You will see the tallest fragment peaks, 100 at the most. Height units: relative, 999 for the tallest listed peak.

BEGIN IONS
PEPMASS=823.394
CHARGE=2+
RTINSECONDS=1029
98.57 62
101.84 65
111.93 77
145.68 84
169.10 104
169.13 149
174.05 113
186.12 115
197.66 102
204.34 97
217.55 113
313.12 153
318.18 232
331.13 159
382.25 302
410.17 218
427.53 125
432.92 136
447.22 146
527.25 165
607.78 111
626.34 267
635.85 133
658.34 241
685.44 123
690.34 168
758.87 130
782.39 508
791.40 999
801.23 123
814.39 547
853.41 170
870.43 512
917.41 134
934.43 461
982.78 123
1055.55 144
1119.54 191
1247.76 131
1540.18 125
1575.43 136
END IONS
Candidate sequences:
#1 EGGSPVGKPM[+15.9949]KDENGK (prob. 90%)
PTMs: oxidation on M10 | Calculated mass: 1644.7777 Da | Share of listed intensity explained: 64% | Bond coverage: 7 of 15 | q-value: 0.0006
Fragment assignments: 186.12 -> y2-H2O; 313.12 -> b4-H2O; 318.18 -> y3; 331.13 -> b4; 382.25 -> int(PVGK); 410.17 -> b5-H2O; 447.22 -> y4; 527.25 -> b6; 626.34 -> y12-CH4SO^2; 658.34 -> y12^2; 690.34 -> y6; 758.87 -> y15^2; 791.40 -> b9-H2O; 814.39 -> precursor-H2O^2; 870.43 -> y8-CH4SO; 917.41 -> y8-NH3; 934.43 -> y8; 1055.55 -> y10-CH4SO; 1119.54 -> y10

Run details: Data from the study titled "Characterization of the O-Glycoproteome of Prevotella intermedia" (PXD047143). Material from Prevotella intermedia ATCC 25611 = DSM 20706 was analysed. Sample details: strain: ATCC 25611. The protease here was trypsin. Spectra from Orbitrap Fusion Lumos.